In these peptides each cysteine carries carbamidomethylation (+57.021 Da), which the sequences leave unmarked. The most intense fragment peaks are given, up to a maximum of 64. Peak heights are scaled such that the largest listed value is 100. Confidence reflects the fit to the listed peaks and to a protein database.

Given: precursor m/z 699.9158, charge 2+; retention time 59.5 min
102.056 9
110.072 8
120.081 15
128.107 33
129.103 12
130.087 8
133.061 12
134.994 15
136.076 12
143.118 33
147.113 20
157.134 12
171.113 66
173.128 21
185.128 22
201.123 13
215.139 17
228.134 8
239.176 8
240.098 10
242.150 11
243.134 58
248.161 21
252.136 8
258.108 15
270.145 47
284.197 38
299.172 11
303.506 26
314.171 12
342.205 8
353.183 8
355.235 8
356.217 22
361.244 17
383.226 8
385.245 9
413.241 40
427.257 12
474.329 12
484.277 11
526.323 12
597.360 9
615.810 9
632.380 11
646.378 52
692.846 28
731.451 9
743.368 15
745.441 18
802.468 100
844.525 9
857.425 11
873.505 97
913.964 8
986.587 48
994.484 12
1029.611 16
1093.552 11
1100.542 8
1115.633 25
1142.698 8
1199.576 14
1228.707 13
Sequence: AVLELAGVGDILTK
Certainty: near certain, 99%
PTMs: none
Molecular formula: C63H111N15O20
Calculated mass: 1397.8130 Da
Precursor error: +2.9 ppm
Share of listed intensity explained: 65%
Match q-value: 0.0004
Stretches of unproven order: A1-V2, G9-D10
Labelled peaks: y8 at 802.468, y9 at 873.505, b2 at 171.113, int(LE) at 243.134, y6 at 646.378, y10 at 986.587, b4 at 413.241, b3 at 284.197, a2 at 143.118, y11 at 1115.633, int(LA) at 185.128, int(LEL) at 356.217, y2 at 248.161, y1 at 147.113, y7 at 745.441, y3 at 361.244, int(LT) at 215.139, y12 at 1228.707, int(ELA) at 314.171, b5 at 526.323, int(LA-CO) at 157.134, int(LELA) at 427.257, y1-H2O at 129.103, y4 at 474.329, int(LAG) at 242.150, a4 at 385.245, b6 at 597.360, immonium E at 102.056, int(AGV) at 228.134, int(VLE) at 342.205, y1-NH3 at 130.087

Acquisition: organism=Cohnella sp. Recorded for this sample: strain: 56 VKM B-36720; genome: JAZDQE000000000; material: culture supernatant (secretome); extract: in-gel tryptic digest. Digestion protease: trypsin. The measurements used Q Exactive HF as the mass spectrometer and HCD for fragmentation.